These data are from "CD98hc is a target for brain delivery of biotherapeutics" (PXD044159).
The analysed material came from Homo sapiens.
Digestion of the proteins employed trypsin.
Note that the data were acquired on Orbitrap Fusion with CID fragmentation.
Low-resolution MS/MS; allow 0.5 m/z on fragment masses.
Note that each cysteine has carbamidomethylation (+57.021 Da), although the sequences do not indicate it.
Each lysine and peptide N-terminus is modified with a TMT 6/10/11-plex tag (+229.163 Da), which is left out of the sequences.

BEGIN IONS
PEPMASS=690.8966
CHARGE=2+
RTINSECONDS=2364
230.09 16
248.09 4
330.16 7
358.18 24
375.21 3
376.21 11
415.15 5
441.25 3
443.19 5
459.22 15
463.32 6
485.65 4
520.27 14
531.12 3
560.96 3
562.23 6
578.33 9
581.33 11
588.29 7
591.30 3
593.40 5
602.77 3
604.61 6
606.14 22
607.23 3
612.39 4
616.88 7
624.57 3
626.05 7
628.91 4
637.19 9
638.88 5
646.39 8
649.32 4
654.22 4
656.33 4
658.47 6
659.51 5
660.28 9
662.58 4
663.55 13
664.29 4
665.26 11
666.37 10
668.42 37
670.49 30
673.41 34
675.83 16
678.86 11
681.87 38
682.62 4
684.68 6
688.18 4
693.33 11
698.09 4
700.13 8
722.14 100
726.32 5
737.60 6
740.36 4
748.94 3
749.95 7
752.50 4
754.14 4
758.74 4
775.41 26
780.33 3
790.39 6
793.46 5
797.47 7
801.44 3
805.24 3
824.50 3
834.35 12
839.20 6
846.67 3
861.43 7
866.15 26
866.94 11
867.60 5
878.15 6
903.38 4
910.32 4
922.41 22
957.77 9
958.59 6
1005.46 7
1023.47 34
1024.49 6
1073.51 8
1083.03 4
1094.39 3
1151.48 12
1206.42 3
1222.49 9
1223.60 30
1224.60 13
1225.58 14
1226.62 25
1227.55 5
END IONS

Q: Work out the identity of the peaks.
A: 330.16 is a1; 358.18 is b1; 376.21 is y1; 441.25 is b2-H2O; 459.22 is b2; 463.32 is y2; 520.27 is y3; 578.33 is a3; 588.29 is b3-H2O; 591.30 is y4; 681.87 is parent-H2O++; 693.33 is b4; 775.41 is y6; 790.39 is b5; 861.43 is b6; 922.41 is y7; 1023.47 is y8; 1024.49 is y8 13C

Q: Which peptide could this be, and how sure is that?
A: QTFSPAGSK
How sure: confident, 99%

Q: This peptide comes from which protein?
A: Laminin subunit alpha-5 (LAMA5, O15230), residues 2473 to 2481.

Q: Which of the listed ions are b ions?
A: b1, b2, b4, b5 and b6.